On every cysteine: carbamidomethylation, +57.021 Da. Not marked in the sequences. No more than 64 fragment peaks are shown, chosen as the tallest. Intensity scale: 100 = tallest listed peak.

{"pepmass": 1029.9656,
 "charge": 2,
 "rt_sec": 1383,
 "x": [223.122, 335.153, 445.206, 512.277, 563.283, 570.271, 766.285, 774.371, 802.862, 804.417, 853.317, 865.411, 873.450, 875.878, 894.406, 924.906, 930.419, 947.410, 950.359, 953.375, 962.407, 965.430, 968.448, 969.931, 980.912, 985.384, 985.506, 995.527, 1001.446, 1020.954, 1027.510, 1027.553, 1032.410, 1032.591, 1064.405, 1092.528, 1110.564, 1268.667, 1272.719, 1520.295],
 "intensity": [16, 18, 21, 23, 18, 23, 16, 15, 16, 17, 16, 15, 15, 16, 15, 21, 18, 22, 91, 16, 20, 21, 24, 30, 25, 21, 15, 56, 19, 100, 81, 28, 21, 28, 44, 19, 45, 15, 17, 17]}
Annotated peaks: y2 335.153, y6 766.285, y7 853.317, y8 950.359, y9 1064.405, b5 512.277, b9 995.527, b8-NH3 865.411, b10-NH3 1092.528, parent-H2O^2 1020.954
Candidate peptides:
#1 VVGQQQQNINPSSNDDCR (highly likely, 90%)
Modifications: only the fixed ones
Formula: C80H131N29O33S
Theoretical neutral mass: 2057.9185 Da
Precursor error: -0.9 ppm
Intensity explained: 37%
Bond coverage: 6 of 17
Precursor neutral mass: 2057.917 Da
Residues whose order the peaks leave open: V1-Q5, Q6-I9, S13-D16, C17-R18

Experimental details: Organism(s): Arabidopsis thaliana. The study asks how the kinetochore protein KNL2 is degraded in Arabidopsis and tests the role of the APC/C ubiquitin ligase. Tagged KNL2 was affinity-purified from Arabidopsis suspension cells, and the co-purified proteins were identified by gel-based LC-MS/MS to find interaction partners, including ubiquitin-pathway proteins. Sample details: extract: IgG bead affinity purification, in-gel tryptic digest. The sample was digested using trypsin. Spectrometer: maXis.